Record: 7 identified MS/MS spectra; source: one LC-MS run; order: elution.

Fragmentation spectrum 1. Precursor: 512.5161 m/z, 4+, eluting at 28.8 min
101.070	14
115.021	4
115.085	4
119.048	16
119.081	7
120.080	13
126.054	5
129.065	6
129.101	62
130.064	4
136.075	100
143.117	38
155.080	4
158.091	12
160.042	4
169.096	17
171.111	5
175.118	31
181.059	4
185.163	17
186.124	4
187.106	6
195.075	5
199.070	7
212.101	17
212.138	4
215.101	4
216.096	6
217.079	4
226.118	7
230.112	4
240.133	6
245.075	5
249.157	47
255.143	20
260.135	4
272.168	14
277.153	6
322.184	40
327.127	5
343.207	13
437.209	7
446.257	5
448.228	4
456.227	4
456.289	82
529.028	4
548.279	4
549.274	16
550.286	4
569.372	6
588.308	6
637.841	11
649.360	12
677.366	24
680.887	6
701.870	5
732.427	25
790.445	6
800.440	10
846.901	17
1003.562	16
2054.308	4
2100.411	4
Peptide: VDTQNEAGTKNVIKTWSR, 0.90
Identified fragments:
101.070	14	Imm-Q
115.021	4	unassigned
115.085	4	unassigned
119.048	16	unassigned
119.081	7	unassigned
120.080	13	unassigned
126.054	5	unassigned
129.065	6	unassigned
129.101	62	unassigned
130.064	4	unassigned
136.075	100	unassigned
143.117	38	unassigned
155.080	4	unassigned
158.091	12	y1-NH3
160.042	4	unassigned
169.096	17	unassigned
171.111	5	unassigned
175.118	31	y1
181.059	4	unassigned
185.163	17	unassigned
186.124	4	unassigned
187.106	6	a2
195.075	5	unassigned
199.070	7	unassigned
212.101	17	unassigned
212.138	4	unassigned
215.101	4	b2
216.096	6	unassigned
217.079	4	unassigned
226.118	7	unassigned
230.112	4	unassigned
240.133	6	unassigned
245.075	5	unassigned
249.157	47	unassigned
255.143	20	unassigned
260.135	4	unassigned
272.168	14	unassigned
277.153	6	unassigned
322.184	40	unassigned
327.127	5	unassigned
343.207	13	unassigned
437.209	7	unassigned
446.257	5	unassigned
448.228	4	y3
456.227	4	unassigned
456.289	82	unassigned
529.028	4	unassigned
548.279	4	unassigned
549.274	16	y4
550.286	4	unassigned
569.372	6	unassigned
588.308	6	unassigned
637.841	11	unassigned
649.360	12	unassigned
677.366	24	y5
680.887	6	y12++
701.870	5	unassigned
732.427	25	unassigned
790.445	6	y6
800.440	10	unassigned
846.901	17	unassigned
1003.562	16	y8
2054.308	4	unassigned
2100.411	4	unassigned

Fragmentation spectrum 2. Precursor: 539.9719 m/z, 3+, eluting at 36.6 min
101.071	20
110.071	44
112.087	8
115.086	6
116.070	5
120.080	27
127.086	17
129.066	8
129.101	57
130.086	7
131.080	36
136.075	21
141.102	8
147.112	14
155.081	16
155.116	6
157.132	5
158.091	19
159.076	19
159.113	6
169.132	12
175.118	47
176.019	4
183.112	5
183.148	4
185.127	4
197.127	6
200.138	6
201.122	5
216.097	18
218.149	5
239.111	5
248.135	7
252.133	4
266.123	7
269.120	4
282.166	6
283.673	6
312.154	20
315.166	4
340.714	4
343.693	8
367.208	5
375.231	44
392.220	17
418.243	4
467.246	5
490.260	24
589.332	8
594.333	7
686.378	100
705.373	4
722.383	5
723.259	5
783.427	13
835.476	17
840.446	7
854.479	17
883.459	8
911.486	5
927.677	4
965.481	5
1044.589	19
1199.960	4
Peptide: KTHQVLAGPPVDLSR, 0.99
Identified fragments:
101.071	20	Imm-Q
110.071	44	Imm-H
112.087	8	Imm-R-NH3
115.086	6	unassigned
116.070	5	unassigned
120.080	27	unassigned
127.086	17	internal GP-CO
129.066	8	internal AG
129.101	57	unassigned
130.086	7	unassigned
131.080	36	unassigned
136.075	21	unassigned
141.102	8	unassigned
147.112	14	unassigned
155.081	16	internal GP
155.116	6	unassigned
157.132	5	internal LA-CO
158.091	19	y1-NH3
159.076	19	unassigned
159.113	6	unassigned
169.132	12	internal PV-CO
175.118	47	y1
176.019	4	unassigned
183.112	5	internal LS-H2O
183.148	4	unassigned
185.127	4	internal LA
197.127	6	internal PV
200.138	6	unassigned
201.122	5	internal LS
216.097	18	unassigned
218.149	5	unassigned
239.111	5	internal TH
248.135	7	b4++
252.133	4	internal GPP
266.123	7	internal HQ
269.120	4	unassigned
282.166	6	unassigned
283.673	6	unassigned
312.154	20	internal PVD
315.166	4	unassigned
340.714	4	unassigned
343.693	8	y6++
367.208	5	b3
375.231	44	y3
392.220	17	y7++
418.243	4	b8++
467.246	5	unassigned
490.260	24	y4
589.332	8	y5
594.333	7	b5
686.378	100	y6
705.373	4	unassigned
722.383	5	b14++
723.259	5	unassigned
783.427	13	y7
835.476	17	b8
840.446	7	y8
854.479	17	unassigned
883.459	8	unassigned
911.486	5	y9
927.677	4	unassigned
965.481	5	unassigned
1044.589	19	unassigned
1199.960	4	unassigned

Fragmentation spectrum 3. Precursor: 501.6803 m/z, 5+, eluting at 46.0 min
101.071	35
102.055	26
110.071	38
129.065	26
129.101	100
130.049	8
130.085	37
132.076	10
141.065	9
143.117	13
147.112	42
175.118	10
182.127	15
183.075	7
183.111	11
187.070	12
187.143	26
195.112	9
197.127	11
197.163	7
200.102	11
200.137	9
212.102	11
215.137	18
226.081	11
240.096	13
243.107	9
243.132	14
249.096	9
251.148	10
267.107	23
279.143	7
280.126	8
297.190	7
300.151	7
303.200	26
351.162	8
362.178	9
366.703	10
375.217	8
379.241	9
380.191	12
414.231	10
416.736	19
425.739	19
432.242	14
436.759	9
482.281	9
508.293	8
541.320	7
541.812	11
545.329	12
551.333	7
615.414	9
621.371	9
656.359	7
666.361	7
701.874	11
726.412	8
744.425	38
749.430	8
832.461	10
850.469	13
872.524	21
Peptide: KIHEIQTIEQANQVKAQLEGVK, 0.99
Identified fragments:
101.071	35	Imm-Q
102.055	26	Imm-E
110.071	38	Imm-H
129.065	26	unassigned
129.101	100	y1-H2O
130.049	8	unassigned
130.085	37	y1-NH3
132.076	10	unassigned
141.065	9	unassigned
143.117	13	unassigned
147.112	42	y1
175.118	10	unassigned
182.127	15	unassigned
183.075	7	unassigned
183.111	11	unassigned
187.070	12	internal EG
187.143	26	internal TI-CO
195.112	9	unassigned
197.127	11	internal TI-H2O
197.163	7	unassigned
200.102	11	internal QA
200.137	9	internal KA
212.102	11	unassigned
215.137	18	internal TI
226.081	11	unassigned
240.096	13	unassigned
243.107	9	internal NQ
243.132	14	internal EI
249.096	9	internal HE-H2O
251.148	10	internal IH
267.107	23	internal HE
279.143	7	unassigned
280.126	8	unassigned
297.190	7	unassigned
300.151	7	internal LEG
303.200	26	y3
351.162	8	unassigned
362.178	9	internal IHE-H2O
366.703	10	b6-NH3++
375.217	8	b6++
379.241	9	b3
380.191	12	internal IHE
414.231	10	y4-H2O
416.736	19	b7-H2O++
425.739	19	b7++
432.242	14	y4
436.759	9	y8++
482.281	9	b8++
508.293	8	b4
541.320	7	y10-H2O++
541.812	11	y10-NH3++
545.329	12	y5
551.333	7	unassigned
615.414	9	unassigned
621.371	9	b5
656.359	7	y6-NH3
666.361	7	y18+++
701.874	11	unassigned
726.412	8	y7-H2O
744.425	38	y7
749.430	8	b6
832.461	10	b7-H2O
850.469	13	b7
872.524	21	y8

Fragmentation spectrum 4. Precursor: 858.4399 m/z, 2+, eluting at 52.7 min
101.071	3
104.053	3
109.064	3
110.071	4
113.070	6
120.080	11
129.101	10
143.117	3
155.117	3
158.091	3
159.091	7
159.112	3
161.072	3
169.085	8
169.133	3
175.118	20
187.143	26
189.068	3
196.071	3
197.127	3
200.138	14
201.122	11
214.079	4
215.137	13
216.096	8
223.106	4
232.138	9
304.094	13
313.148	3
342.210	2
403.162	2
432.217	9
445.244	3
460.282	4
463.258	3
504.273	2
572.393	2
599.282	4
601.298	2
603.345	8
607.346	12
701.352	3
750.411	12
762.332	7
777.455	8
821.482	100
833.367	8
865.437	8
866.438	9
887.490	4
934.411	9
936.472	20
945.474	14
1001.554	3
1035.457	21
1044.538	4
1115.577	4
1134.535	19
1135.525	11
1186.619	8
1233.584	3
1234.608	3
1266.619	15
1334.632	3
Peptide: SQWKAAVPTLVAC[+57.0215]ER, 0.90
Identified fragments:
101.071	3	Imm-Q
104.053	3	unassigned
109.064	3	unassigned
110.071	4	unassigned
113.070	6	unassigned
120.080	11	unassigned
129.101	10	unassigned
143.117	3	unassigned
155.117	3	unassigned
158.091	3	y1-NH3
159.091	7	Imm-W
159.112	3	unassigned
161.072	3	unassigned
169.085	8	unassigned
169.133	3	unassigned
175.118	20	y1
187.143	26	unassigned
189.068	3	unassigned
196.071	3	unassigned
197.127	3	unassigned
200.138	14	unassigned
201.122	11	unassigned
214.079	4	unassigned
215.137	13	unassigned
216.096	8	b2
223.106	4	unassigned
232.138	9	unassigned
304.094	13	unassigned
313.148	3	unassigned
342.210	2	unassigned
403.162	2	unassigned
432.217	9	unassigned
445.244	3	unassigned
460.282	4	unassigned
463.258	3	unassigned
504.273	2	unassigned
572.393	2	unassigned
599.282	4	unassigned
601.298	2	b5
603.345	8	unassigned
607.346	12	unassigned
701.352	3	unassigned
750.411	12	unassigned
762.332	7	unassigned
777.455	8	unassigned
821.482	100	unassigned
833.367	8	unassigned
865.437	8	unassigned
866.438	9	unassigned
887.490	4	unassigned
934.411	9	unassigned
936.472	20	unassigned
945.474	14	y8
1001.554	3	unassigned
1035.457	21	unassigned
1044.538	4	y9
1115.577	4	y10
1134.535	19	unassigned
1135.525	11	unassigned
1186.619	8	y11
1233.584	3	unassigned
1234.608	3	unassigned
1266.619	15	unassigned
1334.632	3	unassigned

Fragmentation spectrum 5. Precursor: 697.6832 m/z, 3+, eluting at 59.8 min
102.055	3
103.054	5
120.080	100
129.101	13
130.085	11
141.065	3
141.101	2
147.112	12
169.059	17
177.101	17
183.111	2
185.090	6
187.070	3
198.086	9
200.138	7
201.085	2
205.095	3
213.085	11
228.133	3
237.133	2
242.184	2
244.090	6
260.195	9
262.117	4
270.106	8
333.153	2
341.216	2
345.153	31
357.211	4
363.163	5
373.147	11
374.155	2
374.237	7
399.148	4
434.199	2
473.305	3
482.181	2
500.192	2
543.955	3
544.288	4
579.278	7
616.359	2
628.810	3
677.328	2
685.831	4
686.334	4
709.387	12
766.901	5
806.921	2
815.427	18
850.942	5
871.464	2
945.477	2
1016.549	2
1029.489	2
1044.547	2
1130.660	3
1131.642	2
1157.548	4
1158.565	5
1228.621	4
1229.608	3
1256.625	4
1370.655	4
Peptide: EGGFAPDGETPRYLQVNLK, 0.99
Identified fragments:
102.055	3	a1
103.054	5	unassigned
120.080	100	Imm-F
129.101	13	y1-H2O
130.085	11	y1-NH3
141.065	3	unassigned
141.101	2	unassigned
147.112	12	y1
169.059	17	b2-H2O
177.101	17	internal GF-CO
183.111	2	unassigned
185.090	6	internal PD-CO
187.070	3	b2
198.086	9	unassigned
200.138	7	internal QV-CO
201.085	2	unassigned
205.095	3	internal GF
213.085	11	internal PD
228.133	3	internal QV
237.133	2	unassigned
242.184	2	y2-H2O
244.090	6	b3
260.195	9	y2
262.117	4	internal GGF
270.106	8	internal PDG
333.153	2	internal GGFA
341.216	2	internal LQV
345.153	31	unassigned
357.211	4	y3-NH3
363.163	5	unassigned
373.147	11	b4-H2O
374.155	2	unassigned
374.237	7	y3
399.148	4	internal PDGE
434.199	2	unassigned
473.305	3	y4
482.181	2	unassigned
500.192	2	internal PDGET
543.955	3	unassigned
544.288	4	unassigned
579.278	7	unassigned
616.359	2	y10++
628.810	3	unassigned
677.328	2	unassigned
685.831	4	unassigned
686.334	4	unassigned
709.387	12	y12++
766.901	5	y13++
806.921	2	y14-NH3++
815.427	18	y14++
850.942	5	y15++
871.464	2	unassigned
945.477	2	unassigned
1016.549	2	unassigned
1029.489	2	unassigned
1044.547	2	unassigned
1130.660	3	y9
1131.642	2	unassigned
1157.548	4	unassigned
1158.565	5	unassigned
1228.621	4	unassigned
1229.608	3	unassigned
1256.625	4	unassigned
1370.655	4	unassigned

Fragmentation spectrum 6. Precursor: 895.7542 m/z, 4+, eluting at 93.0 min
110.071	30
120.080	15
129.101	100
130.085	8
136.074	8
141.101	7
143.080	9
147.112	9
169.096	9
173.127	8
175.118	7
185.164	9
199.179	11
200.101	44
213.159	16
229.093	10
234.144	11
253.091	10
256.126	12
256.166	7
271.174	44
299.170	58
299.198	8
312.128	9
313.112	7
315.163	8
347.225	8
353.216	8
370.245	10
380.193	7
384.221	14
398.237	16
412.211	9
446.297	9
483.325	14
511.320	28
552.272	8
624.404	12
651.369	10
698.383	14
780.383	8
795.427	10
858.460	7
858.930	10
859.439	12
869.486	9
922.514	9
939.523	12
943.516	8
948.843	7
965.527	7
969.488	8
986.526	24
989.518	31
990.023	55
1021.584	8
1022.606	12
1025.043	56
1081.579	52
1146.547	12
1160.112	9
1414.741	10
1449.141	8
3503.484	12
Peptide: AAGVVLLKPASPGTGVIAGGPVRAVLEC[+57.0215]AGIHDVLSK, 0.90
Identified fragments:
110.071	30	Imm-H
120.080	15	unassigned
129.101	100	y1-H2O
130.085	8	y1-NH3
136.074	8	unassigned
141.101	7	internal PA-CO
143.080	9	b2
147.112	9	y1
169.096	9	internal PA
173.127	8	unassigned
175.118	7	unassigned
185.164	9	internal VL-CO
199.179	11	unassigned
200.101	44	b3
213.159	16	internal VL
229.093	10	unassigned
234.144	11	y2
253.091	10	internal HD
256.126	12	internal PAS
256.166	7	internal GVV
271.174	44	a4
299.170	58	b4
299.198	8	unassigned
312.128	9	unassigned
313.112	7	unassigned
315.163	8	internal GTGV
347.225	8	y3
353.216	8	unassigned
370.245	10	a5
380.193	7	unassigned
384.221	14	internal KPAS
398.237	16	b5
412.211	9	unassigned
446.297	9	y4
483.325	14	a6
511.320	28	b6
552.272	8	unassigned
624.404	12	b7
651.369	10	b15-H2O++
698.383	14	y6
780.383	8	unassigned
795.427	10	unassigned
858.460	7	y26+++
858.930	10	unassigned
859.439	12	unassigned
869.486	9	unassigned
922.514	9	unassigned
939.523	12	y9
943.516	8	y29+++
948.843	7	unassigned
965.527	7	unassigned
969.488	8	unassigned
986.526	24	unassigned
989.518	31	y19++
990.023	55	y19++ isotope
1021.584	8	unassigned
1022.606	12	unassigned
1025.043	56	y20++
1081.579	52	y21++
1146.547	12	unassigned
1160.112	9	unassigned
1414.741	10	y29++
1449.141	8	unassigned
3503.484	12	unassigned

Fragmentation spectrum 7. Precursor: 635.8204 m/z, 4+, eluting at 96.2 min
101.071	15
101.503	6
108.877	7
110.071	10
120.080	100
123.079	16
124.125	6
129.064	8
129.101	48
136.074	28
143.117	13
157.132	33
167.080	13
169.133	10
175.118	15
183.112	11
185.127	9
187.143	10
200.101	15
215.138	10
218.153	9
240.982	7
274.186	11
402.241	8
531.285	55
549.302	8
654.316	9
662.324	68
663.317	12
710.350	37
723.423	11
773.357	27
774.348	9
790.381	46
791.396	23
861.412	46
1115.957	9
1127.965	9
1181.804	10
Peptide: LASKKGQDFTLDDFLAQMEQVR, 0.90
Identified fragments:
101.071	15	Imm-Q
101.503	6	unassigned
108.877	7	unassigned
110.071	10	unassigned
120.080	100	Imm-F
123.079	16	unassigned
124.125	6	unassigned
129.064	8	unassigned
129.101	48	unassigned
136.074	28	unassigned
143.117	13	unassigned
157.132	33	a2
167.080	13	unassigned
169.133	10	unassigned
175.118	15	y1
183.112	11	unassigned
185.127	9	b2
187.143	10	internal TL-CO
200.101	15	internal AQ
215.138	10	internal TL
218.153	9	unassigned
240.982	7	unassigned
274.186	11	y2
402.241	8	y3
531.285	55	y4
549.302	8	unassigned
654.316	9	unassigned
662.324	68	y5
663.317	12	unassigned
710.350	37	b13++
723.423	11	unassigned
773.357	27	y6-NH3
774.348	9	unassigned
790.381	46	y6
791.396	23	unassigned
861.412	46	y7
1115.957	9	unassigned
1127.965	9	unassigned
1181.804	10	unassigned

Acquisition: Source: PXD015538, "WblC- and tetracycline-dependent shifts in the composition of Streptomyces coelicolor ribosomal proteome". The sample is from Streptomyces coelicolor A3(2). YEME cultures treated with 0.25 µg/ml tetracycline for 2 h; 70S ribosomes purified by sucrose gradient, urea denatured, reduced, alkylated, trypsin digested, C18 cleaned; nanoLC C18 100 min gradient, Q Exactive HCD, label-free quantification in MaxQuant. Experimental condition: strain: A3(2); material: 70S ribosome fraction; genotype: wblC deletion mutant; treatment: tetracycline; dose: 0.25 µg/ml; time: 2 h. Proteins were digested with trypsin. The spectra come from Q Exactive, and fragmentation was by HCD.